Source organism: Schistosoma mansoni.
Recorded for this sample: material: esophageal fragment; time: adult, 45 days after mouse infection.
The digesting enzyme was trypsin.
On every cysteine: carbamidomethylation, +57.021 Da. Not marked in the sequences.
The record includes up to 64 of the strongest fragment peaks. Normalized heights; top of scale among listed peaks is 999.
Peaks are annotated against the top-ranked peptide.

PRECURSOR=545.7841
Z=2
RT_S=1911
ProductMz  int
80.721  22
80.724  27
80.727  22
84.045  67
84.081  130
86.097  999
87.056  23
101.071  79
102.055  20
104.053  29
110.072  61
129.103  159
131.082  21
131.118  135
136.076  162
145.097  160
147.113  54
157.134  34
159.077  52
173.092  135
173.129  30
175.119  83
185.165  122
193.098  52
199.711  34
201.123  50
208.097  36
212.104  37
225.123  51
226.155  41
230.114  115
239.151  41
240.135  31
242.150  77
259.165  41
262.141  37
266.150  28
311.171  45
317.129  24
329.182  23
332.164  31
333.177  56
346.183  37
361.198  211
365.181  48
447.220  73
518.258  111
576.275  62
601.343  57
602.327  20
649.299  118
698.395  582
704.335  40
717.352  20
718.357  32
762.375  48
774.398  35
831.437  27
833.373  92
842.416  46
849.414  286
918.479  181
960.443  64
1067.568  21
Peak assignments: 147.113 = y(1) +K; 262.141 = y(2) +D; 333.177 = y(3) +A; 447.220 = y(4) +N; 518.258 = y(5) +A; 649.299 = y(6) +M; 762.375 = y(7) +L; 849.414 = y(8) +S; 242.150 = b(2) +IQ; 329.182 = b(3) +S; 129.103 = y(1)-H2O; 960.443 = y(9)-NH3; 225.123 = b(2)-NH3; 311.171 = b(3)-H2O; 317.129 = MAN internal; 332.164 = SLM internal; 84.045 = Imm-Q-NH3; 84.081 = Imm-K-NH3; 86.097 = Imm-L/I; 87.056 = Imm-N; 101.071 = Imm-Q; 104.053 = Imm-M
Plausible peptides:
- IQSLMANADK 0.99
PTMs: none
Monoisotopic mass: 1089.5488 Da
Mass error: +4.4 ppm
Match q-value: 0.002
Protein match: Spectrin alpha chain (A0A5K4F8H0)
Precursor neutral mass: 1089.554 Da
Apparently also in the isolation window: TAGYPNVNVR (2+), giving 173.092 = b(2); 175.119 = y(1); 230.114 = b(3); 601.343 = y(5); 698.395 = y(6); 918.479 = y(8)